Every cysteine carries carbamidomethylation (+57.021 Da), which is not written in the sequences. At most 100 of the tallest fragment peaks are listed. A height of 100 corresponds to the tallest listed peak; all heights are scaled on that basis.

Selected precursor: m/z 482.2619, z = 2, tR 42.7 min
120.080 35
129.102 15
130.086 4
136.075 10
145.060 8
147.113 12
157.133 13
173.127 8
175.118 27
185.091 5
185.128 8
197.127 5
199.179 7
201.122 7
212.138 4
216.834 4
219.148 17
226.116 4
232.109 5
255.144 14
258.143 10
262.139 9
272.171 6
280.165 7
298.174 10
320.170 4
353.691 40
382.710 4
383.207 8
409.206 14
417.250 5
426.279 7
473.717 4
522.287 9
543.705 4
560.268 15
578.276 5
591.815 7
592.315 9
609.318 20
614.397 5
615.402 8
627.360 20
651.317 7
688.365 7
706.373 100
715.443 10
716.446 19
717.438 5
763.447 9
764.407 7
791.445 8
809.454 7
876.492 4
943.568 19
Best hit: SGIPSLFDK
Posterior probability: 0.99
Modified residues: none
Calculated mass: 962.5073 Da
Precursor error: +2.0 ppm
Share of listed intensity explained: 52%
Organism: Caenorhabditis elegans
Interpreted peaks: y_1 = 147.113; y_2 = 262.139; y_3 = 409.206; y_4 = 522.287; y_5 = 609.318; y_6 = 706.373; y_6^2 = 353.691; b_2 = 145.060; b_3 = 258.143; y_1-H2O = 129.102; y_1-NH3 = 130.086; y_6-H2O = 688.365; internal-SL-CO = 173.127; internal-PS = 185.091; internal-SL = 201.122; internal-IPS-H2O = 280.165; internal-IPS = 298.174; internal-PSLFD = 560.268; imm(F) = 120.080

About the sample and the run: Biological source: Caenorhabditis elegans. The sample: material: embryos; treatment: heat stress (26 °C); extract: GFP-Trap immunoprecipitation. Proteins were subjected to digestion with trypsin. Fragmentation by HCD; spectra measured on Orbitrap Exploris 480.